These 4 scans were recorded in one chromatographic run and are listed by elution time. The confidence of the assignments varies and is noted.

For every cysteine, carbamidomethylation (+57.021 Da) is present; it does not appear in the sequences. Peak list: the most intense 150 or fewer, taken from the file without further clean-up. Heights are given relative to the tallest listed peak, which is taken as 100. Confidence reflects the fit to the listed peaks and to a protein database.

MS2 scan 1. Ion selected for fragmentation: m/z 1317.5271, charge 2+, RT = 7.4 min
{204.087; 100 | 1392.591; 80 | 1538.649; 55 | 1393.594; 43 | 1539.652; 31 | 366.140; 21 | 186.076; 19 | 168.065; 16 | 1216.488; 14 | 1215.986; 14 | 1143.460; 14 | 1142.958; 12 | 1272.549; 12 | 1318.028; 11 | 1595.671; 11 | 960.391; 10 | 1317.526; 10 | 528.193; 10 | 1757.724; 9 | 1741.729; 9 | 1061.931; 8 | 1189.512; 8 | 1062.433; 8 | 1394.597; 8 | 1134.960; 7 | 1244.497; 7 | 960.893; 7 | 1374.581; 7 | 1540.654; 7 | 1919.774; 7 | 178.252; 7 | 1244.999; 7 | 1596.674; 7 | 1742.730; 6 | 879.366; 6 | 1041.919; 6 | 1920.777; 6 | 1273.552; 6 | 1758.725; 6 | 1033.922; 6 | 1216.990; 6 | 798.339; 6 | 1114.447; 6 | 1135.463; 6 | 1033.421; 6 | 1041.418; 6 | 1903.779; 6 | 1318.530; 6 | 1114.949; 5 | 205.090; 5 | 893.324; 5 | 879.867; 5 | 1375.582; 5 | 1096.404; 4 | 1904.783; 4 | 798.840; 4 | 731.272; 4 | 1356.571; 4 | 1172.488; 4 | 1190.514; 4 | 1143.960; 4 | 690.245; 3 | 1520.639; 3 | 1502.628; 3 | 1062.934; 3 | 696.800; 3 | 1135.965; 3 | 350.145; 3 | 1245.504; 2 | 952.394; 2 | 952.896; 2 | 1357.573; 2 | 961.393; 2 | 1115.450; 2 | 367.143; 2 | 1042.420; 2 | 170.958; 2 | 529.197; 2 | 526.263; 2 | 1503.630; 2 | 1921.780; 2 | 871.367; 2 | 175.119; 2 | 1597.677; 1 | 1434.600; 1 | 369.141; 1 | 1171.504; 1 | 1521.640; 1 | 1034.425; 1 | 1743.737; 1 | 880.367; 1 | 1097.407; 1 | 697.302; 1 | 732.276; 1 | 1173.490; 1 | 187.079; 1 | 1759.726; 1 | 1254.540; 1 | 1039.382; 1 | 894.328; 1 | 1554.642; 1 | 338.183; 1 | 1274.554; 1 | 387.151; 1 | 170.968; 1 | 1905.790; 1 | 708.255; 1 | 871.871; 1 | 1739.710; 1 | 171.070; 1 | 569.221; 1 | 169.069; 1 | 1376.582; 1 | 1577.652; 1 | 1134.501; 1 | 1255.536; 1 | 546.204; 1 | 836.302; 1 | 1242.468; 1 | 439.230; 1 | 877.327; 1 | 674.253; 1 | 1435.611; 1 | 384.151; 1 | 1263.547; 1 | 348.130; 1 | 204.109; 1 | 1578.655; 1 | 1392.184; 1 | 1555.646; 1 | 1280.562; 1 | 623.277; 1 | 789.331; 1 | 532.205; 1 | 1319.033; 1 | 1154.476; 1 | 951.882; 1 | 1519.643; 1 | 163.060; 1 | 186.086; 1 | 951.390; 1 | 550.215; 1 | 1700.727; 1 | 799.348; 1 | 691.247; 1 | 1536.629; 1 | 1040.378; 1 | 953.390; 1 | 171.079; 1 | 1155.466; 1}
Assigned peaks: {"204.087": "oxonium HexNAc", "1392.591": "Y1", "1538.649": "Y1+Fuc", "1393.594": "Y1 iso1", "1539.652": "Y1+Fuc iso1", "366.140": "oxonium HexHexNAc", "186.076": "oxonium HexNAc-H2O", "168.065": "oxonium HexNAc-2H2O", "1318.028": "parent++ iso1", "1595.671": "Y2", "960.391": "Y4++", "1317.526": "parent++", "528.193": "oxonium Hex2HexNAc", "1757.724": "Y3", "1741.729": "Y2+Fuc", "1189.512": "Y0", "1394.597": "Y1 iso2", "960.893": "Y4++ iso1", "1540.654": "Y1+Fuc iso2", "1919.774": "Y4", "1596.674": "Y2 iso1", "1742.730": "Y2+Fuc iso1", "879.366": "Y3++", "1041.919": "Y5++ iso1", "1920.777": "Y4 iso1", "1758.725": "Y3 iso1", "798.339": "Y2++", "1041.418": "Y5++", "1318.530": "parent++ iso2", "205.090": "oxonium HexNAc iso1", "879.867": "Y3++ iso1", "798.840": "Y2++ iso1", "1190.514": "Y0 iso1", "696.800": "Y1++", "961.393": "Y4++ iso2", "367.143": "oxonium HexHexNAc iso1", "1042.420": "Y5++ iso2", "529.197": "oxonium Hex2HexNAc iso1", "526.263": "y4", "1921.780": "Y4 iso2", "871.367": "Y2+Fuc++", "175.119": "y1", "1597.677": "Y2 iso2", "369.141": "b3-H2O", "1743.737": "Y2+Fuc iso2", "880.367": "Y3++ iso2", "697.302": "Y1++ iso1", "187.079": "oxonium HexNAc-H2O iso1", "1759.726": "Y3 iso2", "871.871": "Y2+Fuc++ iso1", "169.069": "oxonium HexNAc-2H2O iso1", "1319.033": "parent++ iso3", "799.348": "Y2++ iso2"}
Best match: EEQYN(HexNAc4Hex3Fuc1)STYR 90%
Chemical formula: C106H164N18O59; Explained intensity: 67%; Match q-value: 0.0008; Precursor neutral mass: 2633.040 Da

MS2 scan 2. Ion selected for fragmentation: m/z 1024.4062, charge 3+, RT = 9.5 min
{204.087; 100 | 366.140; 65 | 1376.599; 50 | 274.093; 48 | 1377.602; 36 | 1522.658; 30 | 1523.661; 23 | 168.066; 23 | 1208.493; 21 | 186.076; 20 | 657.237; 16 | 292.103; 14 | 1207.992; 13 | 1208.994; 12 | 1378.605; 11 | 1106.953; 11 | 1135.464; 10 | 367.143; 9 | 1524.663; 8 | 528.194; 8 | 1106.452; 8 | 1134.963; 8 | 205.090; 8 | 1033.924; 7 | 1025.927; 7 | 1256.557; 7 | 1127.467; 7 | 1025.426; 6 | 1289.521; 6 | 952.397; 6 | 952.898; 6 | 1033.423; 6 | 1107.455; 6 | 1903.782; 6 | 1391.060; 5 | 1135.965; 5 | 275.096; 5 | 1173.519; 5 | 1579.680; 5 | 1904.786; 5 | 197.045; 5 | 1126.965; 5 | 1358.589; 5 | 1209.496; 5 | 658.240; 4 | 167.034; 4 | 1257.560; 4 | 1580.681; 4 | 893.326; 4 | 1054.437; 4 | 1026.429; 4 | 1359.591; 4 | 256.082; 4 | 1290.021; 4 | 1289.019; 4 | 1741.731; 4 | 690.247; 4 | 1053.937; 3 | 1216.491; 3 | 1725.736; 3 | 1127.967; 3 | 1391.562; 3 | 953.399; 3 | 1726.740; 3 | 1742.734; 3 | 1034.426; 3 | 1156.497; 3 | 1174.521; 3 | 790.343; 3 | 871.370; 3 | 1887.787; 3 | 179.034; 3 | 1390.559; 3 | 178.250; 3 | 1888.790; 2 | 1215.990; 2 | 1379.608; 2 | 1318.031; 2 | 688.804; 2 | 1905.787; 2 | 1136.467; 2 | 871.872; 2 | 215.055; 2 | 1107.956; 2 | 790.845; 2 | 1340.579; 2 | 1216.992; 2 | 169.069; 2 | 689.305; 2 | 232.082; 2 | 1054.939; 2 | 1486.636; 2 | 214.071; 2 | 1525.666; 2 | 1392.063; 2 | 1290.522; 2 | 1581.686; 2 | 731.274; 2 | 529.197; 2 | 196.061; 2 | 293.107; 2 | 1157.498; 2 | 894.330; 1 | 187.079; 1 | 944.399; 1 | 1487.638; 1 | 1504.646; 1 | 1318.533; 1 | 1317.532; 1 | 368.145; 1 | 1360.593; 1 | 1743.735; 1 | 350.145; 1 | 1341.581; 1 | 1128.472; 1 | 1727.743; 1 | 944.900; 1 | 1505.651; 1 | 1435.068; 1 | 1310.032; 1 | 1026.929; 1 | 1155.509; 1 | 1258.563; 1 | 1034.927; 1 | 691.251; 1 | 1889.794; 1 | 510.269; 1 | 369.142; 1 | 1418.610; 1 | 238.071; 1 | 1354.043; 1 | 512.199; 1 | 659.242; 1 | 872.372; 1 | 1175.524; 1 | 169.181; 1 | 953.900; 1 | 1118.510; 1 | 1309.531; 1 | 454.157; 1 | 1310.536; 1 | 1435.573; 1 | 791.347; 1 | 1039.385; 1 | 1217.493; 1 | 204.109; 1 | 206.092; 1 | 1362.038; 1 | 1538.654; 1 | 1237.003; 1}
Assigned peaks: none made
Best match: unassigned
Precursor neutral mass: 3070.197 Da

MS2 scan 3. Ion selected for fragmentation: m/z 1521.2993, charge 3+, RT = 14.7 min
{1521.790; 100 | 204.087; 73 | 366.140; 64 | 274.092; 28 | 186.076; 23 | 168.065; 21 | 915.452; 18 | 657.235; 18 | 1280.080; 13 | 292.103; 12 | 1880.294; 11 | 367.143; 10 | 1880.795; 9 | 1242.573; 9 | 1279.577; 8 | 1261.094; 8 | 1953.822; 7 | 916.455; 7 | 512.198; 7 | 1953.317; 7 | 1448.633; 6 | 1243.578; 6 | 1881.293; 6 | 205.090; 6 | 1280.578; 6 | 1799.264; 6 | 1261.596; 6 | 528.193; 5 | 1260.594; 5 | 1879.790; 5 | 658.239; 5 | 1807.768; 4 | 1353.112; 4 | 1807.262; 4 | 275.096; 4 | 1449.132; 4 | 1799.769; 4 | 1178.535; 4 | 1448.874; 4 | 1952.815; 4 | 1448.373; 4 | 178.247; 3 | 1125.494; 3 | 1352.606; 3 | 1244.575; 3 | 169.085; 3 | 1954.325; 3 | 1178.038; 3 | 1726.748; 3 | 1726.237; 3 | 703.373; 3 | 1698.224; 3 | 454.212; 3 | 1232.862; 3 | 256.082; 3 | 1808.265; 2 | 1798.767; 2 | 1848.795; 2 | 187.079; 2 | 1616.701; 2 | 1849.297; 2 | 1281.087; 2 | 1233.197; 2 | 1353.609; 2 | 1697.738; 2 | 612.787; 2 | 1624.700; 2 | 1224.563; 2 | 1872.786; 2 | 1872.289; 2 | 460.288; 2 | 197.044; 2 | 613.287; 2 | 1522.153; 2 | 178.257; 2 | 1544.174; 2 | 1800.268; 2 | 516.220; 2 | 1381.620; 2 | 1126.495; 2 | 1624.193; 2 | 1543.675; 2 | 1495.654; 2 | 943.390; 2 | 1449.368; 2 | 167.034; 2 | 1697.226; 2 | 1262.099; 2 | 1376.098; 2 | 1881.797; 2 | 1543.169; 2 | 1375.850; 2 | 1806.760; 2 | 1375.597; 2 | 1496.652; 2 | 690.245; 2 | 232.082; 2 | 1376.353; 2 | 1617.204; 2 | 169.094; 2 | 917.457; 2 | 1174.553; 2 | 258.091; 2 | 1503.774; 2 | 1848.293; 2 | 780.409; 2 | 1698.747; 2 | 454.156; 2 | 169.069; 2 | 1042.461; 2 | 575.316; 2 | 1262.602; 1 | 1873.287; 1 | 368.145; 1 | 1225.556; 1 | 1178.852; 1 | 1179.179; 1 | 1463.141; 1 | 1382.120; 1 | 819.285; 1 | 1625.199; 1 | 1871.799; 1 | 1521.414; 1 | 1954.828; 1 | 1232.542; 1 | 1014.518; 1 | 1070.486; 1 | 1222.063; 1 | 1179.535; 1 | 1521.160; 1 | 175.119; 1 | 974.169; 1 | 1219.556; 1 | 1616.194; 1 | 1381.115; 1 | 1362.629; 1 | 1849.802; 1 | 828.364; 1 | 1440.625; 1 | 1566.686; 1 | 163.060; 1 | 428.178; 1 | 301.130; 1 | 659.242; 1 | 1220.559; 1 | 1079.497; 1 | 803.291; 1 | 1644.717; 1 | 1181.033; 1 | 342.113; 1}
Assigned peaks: {"204.087": "oxonium HexNAc", "366.140": "oxonium HexHexNAc", "274.092": "oxonium NeuAc-H2O", "186.076": "oxonium HexNAc-H2O", "168.065": "oxonium HexNAc-2H2O", "915.452": "y8", "657.235": "oxonium HexHexNAcNeuAc", "1280.080": "Y1++ iso1", "292.103": "oxonium NeuAc", "367.143": "oxonium HexHexNAc iso1", "1279.577": "Y1++", "916.455": "y8 iso1", "512.198": "oxonium HexHexNAcFuc", "205.090": "oxonium HexNAc iso1", "1280.578": "Y1++ iso2", "528.193": "oxonium Hex2HexNAc", "658.239": "oxonium HexHexNAcNeuAc iso1", "1353.112": "Y1+Fuc++ iso1", "275.096": "oxonium NeuAc-H2O iso1", "1178.535": "Y0++ iso1", "1352.606": "Y1+Fuc++", "1178.038": "Y0++", "703.373": "y6", "187.079": "oxonium HexNAc-H2O iso1", "1281.087": "Y1++ iso3", "1353.609": "Y1+Fuc++ iso2", "1624.700": "Y5++ iso1", "460.288": "y4", "1544.174": "Y4++ iso2", "1381.620": "Y2++ iso1", "1624.193": "Y5++", "1543.675": "Y4++ iso1", "1495.654": "y13", "1543.169": "Y4++", "1496.652": "y13 iso1", "917.457": "y8 iso2", "1174.553": "y10", "169.069": "oxonium HexNAc-2H2O iso1", "1042.461": "y18++", "575.316": "y5", "368.145": "oxonium HexHexNAc iso2", "1382.120": "Y2++ iso2", "1625.199": "Y5++ iso2", "1014.518": "y9", "175.119": "y1", "1381.115": "Y2++", "1440.625": "b13", "1566.686": "y14", "659.242": "oxonium HexHexNAcNeuAc iso2"}
Best match: GLTFQQNASSM(ox)CVPDQDTAIR, glycosylated (about 2206 Da of glycan, composition uncertain), taking the precursor as the M+1 isotope peak 90%
Precursor neutral mass: 4560.876 Da

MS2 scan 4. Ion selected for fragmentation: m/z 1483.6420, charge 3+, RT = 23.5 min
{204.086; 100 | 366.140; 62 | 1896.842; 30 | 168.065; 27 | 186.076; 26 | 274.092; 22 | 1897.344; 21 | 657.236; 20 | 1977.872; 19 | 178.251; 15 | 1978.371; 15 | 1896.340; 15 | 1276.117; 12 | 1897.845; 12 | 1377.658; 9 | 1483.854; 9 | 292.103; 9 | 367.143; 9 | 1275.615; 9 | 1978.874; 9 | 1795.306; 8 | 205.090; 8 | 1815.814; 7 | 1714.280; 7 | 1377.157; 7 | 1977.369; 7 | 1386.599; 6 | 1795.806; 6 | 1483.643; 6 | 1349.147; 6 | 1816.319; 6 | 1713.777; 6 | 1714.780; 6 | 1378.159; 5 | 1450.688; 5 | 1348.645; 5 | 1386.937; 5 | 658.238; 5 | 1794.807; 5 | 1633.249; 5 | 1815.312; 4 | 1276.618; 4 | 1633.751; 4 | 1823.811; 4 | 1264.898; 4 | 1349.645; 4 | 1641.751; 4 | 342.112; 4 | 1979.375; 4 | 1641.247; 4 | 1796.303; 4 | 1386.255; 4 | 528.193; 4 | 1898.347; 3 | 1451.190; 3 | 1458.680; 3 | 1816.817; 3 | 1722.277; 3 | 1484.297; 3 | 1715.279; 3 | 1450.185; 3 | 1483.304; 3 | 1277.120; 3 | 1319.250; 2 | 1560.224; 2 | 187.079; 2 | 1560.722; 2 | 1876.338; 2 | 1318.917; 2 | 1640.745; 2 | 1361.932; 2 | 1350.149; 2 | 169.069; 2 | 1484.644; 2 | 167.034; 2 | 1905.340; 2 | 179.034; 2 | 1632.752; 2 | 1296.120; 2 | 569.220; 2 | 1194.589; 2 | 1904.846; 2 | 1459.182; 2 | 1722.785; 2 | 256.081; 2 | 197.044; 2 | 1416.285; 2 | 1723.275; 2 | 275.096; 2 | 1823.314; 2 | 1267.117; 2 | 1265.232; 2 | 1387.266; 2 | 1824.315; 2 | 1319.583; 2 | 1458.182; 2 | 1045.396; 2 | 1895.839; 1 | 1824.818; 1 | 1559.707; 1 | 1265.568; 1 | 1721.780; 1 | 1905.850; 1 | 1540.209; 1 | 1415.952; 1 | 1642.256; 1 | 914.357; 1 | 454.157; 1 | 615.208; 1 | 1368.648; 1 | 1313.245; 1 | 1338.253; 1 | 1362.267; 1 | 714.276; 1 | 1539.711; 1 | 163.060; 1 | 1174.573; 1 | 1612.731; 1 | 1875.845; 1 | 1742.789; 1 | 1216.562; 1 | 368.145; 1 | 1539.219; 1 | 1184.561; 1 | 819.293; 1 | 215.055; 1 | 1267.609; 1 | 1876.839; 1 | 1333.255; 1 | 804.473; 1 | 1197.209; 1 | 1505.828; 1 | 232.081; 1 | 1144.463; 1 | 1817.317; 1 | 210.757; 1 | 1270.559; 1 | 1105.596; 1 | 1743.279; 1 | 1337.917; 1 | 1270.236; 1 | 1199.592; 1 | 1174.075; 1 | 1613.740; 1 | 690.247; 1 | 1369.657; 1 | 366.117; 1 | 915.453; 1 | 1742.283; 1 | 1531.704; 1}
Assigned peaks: {"204.086": "oxonium HexNAc", "366.140": "oxonium HexHexNAc", "168.065": "oxonium HexNAc-2H2O", "186.076": "oxonium HexNAc-H2O", "274.092": "oxonium NeuAc-H2O", "657.236": "oxonium HexHexNAcNeuAc", "1276.117": "Y1++ iso1", "1377.658": "Y2++ iso1", "292.103": "oxonium NeuAc", "367.143": "oxonium HexHexNAc iso1", "1275.615": "Y1++", "205.090": "oxonium HexNAc iso1", "1377.157": "Y2++", "1483.643": "parent+++ iso1", "1349.147": "Y1+Fuc++ iso1", "1378.159": "Y2++ iso2", "1450.688": "Y2+Fuc++ iso1", "1348.645": "Y1+Fuc++", "658.238": "oxonium HexHexNAcNeuAc iso1", "1276.618": "Y1++ iso2", "1349.645": "Y1+Fuc++ iso2", "342.112": "y2", "528.193": "oxonium Hex2HexNAc", "1451.190": "Y2+Fuc++ iso2", "1458.680": "Y3++ iso1", "1450.185": "Y2+Fuc++", "1483.304": "parent+++", "1277.120": "Y1++ iso3", "187.079": "oxonium HexNAc-H2O iso1", "1350.149": "Y1+Fuc++ iso3", "169.069": "oxonium HexNAc-2H2O iso1", "1459.182": "Y3++ iso2", "275.096": "oxonium NeuAc-H2O iso1", "1458.182": "Y3++", "1045.396": "y9", "1540.209": "Y4++ iso2", "914.357": "y8", "615.208": "y5", "714.276": "y6", "1539.711": "Y4++ iso1", "1174.573": "Y0++ iso1", "368.145": "oxonium HexHexNAc iso2", "1539.219": "Y4++", "804.473": "b8", "1144.463": "y10", "1174.075": "Y0++"}
Best match: LAGKPTHVN(HexNAc5Hex4Fuc1NeuAc1)VSVVMAEVDGTCY with an M+1 precursor 90%
Chemical formula: C182H295N33O90S2; Explained intensity: 53%; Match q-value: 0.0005; Precursor neutral mass: 4447.904 Da (M+1 peak)

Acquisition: The analysed material came from Homo sapiens. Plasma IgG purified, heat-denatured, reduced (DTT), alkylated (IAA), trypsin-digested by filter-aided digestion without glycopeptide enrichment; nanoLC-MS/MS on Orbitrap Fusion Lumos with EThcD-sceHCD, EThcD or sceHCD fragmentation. The sample: material: blood plasma IgG; clinical group: healthy control. Enzymatic digestion was performed using trypsin. Recorded with HCD fragmentation (instrument: Orbitrap Fusion Lumos).